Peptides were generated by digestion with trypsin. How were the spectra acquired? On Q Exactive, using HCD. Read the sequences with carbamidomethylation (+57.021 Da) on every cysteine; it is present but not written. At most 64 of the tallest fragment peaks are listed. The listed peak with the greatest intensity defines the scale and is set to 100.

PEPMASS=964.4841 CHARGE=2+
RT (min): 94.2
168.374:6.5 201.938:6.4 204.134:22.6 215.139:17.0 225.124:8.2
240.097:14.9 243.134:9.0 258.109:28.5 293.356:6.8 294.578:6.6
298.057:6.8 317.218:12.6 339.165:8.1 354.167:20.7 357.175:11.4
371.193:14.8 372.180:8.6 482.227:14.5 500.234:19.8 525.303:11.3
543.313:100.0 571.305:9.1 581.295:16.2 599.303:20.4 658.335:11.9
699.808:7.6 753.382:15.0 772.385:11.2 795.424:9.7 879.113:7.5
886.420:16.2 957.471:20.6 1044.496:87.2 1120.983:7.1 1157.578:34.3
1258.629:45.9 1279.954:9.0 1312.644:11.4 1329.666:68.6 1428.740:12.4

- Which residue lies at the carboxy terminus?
  K = lysine.

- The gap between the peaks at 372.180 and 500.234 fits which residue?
  Observed 128.054, residue mass 128.059, matched to glutamine (Q).

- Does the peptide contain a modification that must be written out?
  Modifications to report: none.

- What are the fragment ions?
  204.134 y2; 215.139 a2; 225.124 b2-18; 240.097 int. EQ-18; 243.134 b2; 258.109 int. EQ; 317.218 y3; 339.165 int. EQV-18; 354.167 b3-18; 357.175 int. EQV; 371.193 int. IEQ; 372.180 b3; 482.227 b4-18; 500.234 b4; 525.303 y5-18; 543.313 y5; 571.305 a5; 581.295 b5-18; 599.303 b5; 658.335 y6; 753.382 b7-18; 772.385 y7; 886.420 y8; 957.471 y9; 1044.496 y10; 1157.578 y11; 1258.629 y12; 1312.644 y13-17; 1329.666 y13; 1428.740 y14

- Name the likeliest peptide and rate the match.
  EIEQVATISANNDPEIGK
Reliability: firm, 99%